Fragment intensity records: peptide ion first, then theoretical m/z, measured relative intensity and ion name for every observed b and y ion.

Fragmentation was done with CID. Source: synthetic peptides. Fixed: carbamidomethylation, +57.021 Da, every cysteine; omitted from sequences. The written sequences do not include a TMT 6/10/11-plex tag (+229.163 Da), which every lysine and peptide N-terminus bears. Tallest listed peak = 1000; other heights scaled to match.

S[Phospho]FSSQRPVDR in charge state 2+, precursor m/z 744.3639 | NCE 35
290.146 20 = y2
389.214 10 = y3
397.169 60 = b1
429.233 10 = y7++
472.749 860 = y8++
486.267 290 = y4
501.734 80 = b6++
544.237 70 = b2
546.283 40 = y9++
550.260 20 = b7++
599.795 40 = b8++
631.269 50 = b3
642.368 70 = y5
657.308 100 = b9++
718.301 80 = b4
770.427 30 = y6
846.360 30 = b5
857.459 30 = y7
944.491 30 = y8
1002.461 180 = b6
1091.559 70 = y9
1198.582 70 = b8
1313.609 1000 = b9

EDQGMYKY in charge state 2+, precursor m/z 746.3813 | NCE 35
359.213 160 = b1
474.240 1000 = b2
539.339 160 = y2
602.298 140 = b3
655.844 880 = b7++
659.320 100 = b4
702.402 200 = y3
790.360 160 = b5
833.443 80 = y4
890.464 250 = y5
953.424 150 = b6
1018.523 660 = y6
1133.550 210 = y7

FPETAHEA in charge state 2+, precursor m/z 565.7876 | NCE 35
356.156 90 = y3
377.239 40 = b1
427.194 20 = y4
456.742 500 = b6++
474.291 10 = b2
521.264 1000 = b7++
528.241 70 = y5
603.334 80 = b3
704.382 50 = b4
754.337 40 = y7
775.419 430 = b5
912.478 70 = b6

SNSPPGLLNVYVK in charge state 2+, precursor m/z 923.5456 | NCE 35
317.202 70 = b1
376.276 430 = y1
431.245 180 = b2
475.344 180 = y2
518.277 540 = b3
615.330 40 = b4
616.384 20 = y9++
638.407 560 = y3
664.911 620 = y10++
708.427 20 = y11++
712.383 10 = b5
737.476 170 = y4
769.404 100 = b6
851.519 320 = y5
882.488 330 = b7
964.603 260 = y6
995.572 190 = b8
1077.687 60 = y7
1109.615 190 = b9
1134.708 100 = y8
1208.684 360 = b10
1231.761 290 = y9
1328.814 1000 = y10
1371.747 240 = b11
1415.846 180 = y11
1470.815 350 = b12
1529.889 80 = y12

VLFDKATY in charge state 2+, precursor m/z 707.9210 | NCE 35
329.239 740 = b1
442.323 600 = b2
487.263 20 = y6++
531.342 390 = b5++
543.805 20 = y7++
566.860 900 = b6++
589.391 350 = b3
617.384 1000 = b7++
704.418 130 = b4
711.424 550 = y4
826.451 280 = y5
973.519 520 = y6
1061.676 20 = b5
1086.603 760 = y7
1132.713 10 = b6

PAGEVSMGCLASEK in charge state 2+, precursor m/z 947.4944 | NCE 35
376.276 536 = y1
398.260 196 = b2
455.282 196 = b3
505.318 161 = y2
584.324 1000 = b4
592.350 482 = y3
655.836 179 = y10++
663.387 375 = y4
683.393 589 = b5
770.425 482 = b6
776.472 268 = y5
784.387 18 = y13++
901.465 464 = b7
936.502 89 = y6
958.487 161 = b8
993.524 696 = y7
1118.517 286 = b9
1124.564 375 = y8
1211.596 964 = y9
1231.601 339 = b10
1302.638 428 = b11
1310.665 518 = y10
1389.670 125 = b12
1439.707 125 = y11
1496.729 322 = y12
1518.713 303 = b13
1567.766 89 = y13